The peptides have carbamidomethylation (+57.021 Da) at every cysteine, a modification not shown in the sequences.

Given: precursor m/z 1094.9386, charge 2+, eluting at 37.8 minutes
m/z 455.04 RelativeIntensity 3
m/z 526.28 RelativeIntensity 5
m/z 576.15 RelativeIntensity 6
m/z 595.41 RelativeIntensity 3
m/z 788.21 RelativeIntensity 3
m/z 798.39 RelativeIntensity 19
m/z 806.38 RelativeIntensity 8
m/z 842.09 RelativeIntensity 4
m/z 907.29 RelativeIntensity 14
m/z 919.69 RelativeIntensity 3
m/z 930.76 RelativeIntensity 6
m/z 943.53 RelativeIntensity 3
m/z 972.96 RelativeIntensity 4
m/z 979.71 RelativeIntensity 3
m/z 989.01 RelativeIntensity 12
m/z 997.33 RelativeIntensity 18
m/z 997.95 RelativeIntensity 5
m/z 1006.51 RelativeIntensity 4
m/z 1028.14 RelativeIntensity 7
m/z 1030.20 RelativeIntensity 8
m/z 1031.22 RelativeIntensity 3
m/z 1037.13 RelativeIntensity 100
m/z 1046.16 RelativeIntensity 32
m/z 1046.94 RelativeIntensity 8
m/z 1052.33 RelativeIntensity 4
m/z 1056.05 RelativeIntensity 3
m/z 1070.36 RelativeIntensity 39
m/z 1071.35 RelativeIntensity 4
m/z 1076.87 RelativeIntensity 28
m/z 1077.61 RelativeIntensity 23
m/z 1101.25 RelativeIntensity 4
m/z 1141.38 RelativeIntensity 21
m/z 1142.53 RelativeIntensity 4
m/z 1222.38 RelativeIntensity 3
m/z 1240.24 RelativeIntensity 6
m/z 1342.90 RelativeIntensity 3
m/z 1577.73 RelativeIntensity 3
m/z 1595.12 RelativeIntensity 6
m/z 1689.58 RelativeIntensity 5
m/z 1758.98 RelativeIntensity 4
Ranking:
#1 EMDMSPEEVAPS[+79.9663]PRAS[+79.9663]PAK 99%
Formula: C84H139N23O37P2S2
Calculated mass: 2187.8619 Da
Bond coverage: 6 of 18
Observed mass: 2187.863 Da
Fragment ions:
- 455.04: y5-H3PO4
- 576.15: b5-H2O
- 788.21: y7-H2O
- 798.39: y14^2+
- 806.38: y7
- 842.09: y15^2+
- 907.29: y16^2+
- 972.96: b18-H3PO4^2+
- 1030.20: b9-H2O or y18^2+
- 1046.16: precursor-H3PO4^2+
- 1052.33: y9-H2O
- 1070.36: y9
- 1071.35: y9 isotope
- 1101.25: b10-H2O
- 1141.38: y10
- 1222.38: y11-H2O
- 1577.73: y14-H2O
- 1689.58: b15-H2O

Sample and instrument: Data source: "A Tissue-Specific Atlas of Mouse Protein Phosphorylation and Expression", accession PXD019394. The specimen is from Mus musculus. Sample conditions: run type: fraction series; material: testis; extract: phosphopeptides, SCX-IMAC enrichment; fraction: 4. The digestion used trypsin. The instrument in this experiment was LTQ Orbitrap; ions were fragmented by CID. Expect fragment mass errors of up to 0.5 m/z.